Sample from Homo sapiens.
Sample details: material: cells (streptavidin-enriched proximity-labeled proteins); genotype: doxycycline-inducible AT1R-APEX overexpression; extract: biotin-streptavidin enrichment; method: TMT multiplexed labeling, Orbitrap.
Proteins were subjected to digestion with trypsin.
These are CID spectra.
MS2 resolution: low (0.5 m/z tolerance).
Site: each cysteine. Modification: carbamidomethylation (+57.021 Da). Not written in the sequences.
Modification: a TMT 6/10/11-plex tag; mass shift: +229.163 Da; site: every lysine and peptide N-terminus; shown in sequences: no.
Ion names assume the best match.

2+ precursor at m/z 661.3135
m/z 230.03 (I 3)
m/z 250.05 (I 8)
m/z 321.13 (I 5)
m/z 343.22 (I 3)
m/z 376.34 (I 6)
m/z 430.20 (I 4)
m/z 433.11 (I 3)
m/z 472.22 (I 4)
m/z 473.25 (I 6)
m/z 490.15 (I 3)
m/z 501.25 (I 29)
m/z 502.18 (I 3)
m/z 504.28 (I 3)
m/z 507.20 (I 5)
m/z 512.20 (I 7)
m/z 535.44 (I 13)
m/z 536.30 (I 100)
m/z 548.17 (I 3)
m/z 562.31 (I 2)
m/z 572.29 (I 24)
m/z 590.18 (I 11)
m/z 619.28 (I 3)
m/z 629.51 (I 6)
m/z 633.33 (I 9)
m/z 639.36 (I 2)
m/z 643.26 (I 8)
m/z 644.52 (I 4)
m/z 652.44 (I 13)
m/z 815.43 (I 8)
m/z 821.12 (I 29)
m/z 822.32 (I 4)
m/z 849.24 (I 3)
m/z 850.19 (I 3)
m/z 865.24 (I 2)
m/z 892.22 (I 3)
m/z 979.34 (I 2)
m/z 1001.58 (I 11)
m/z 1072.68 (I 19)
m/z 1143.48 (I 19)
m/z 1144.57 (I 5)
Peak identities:
  250.05 y2
  321.13 y3
  343.22 b1
  430.20 b2
  473.25 a3
  501.25 b3
  502.18 b3 iso1
  507.20 y4
  652.44 precursor-H2O 2+
  815.43 b6
  821.12 y7
  822.32 y7 iso1
  892.22 y8
  979.34 y9
  1001.58 b7
  1072.68 b8
  1143.48 b9
  1144.57 b9 iso1
Peptide: LSAPGCWAAC
Conf.: confident, 99%
Also possible: nothing close
Molecular formula: C54[13C]4H89N14[15N]O16S2; Theoretical neutral mass: 1320.6158 Da; Cleavages seen: 7 of 9; Protein match: Proteolipid protein 2 (PLP2, Q04941); Organism: Homo sapiens; Observed mass: 1320.612 Da; Cleavage: one end was not made by the enzyme; Stretches of unproven order: P4-C6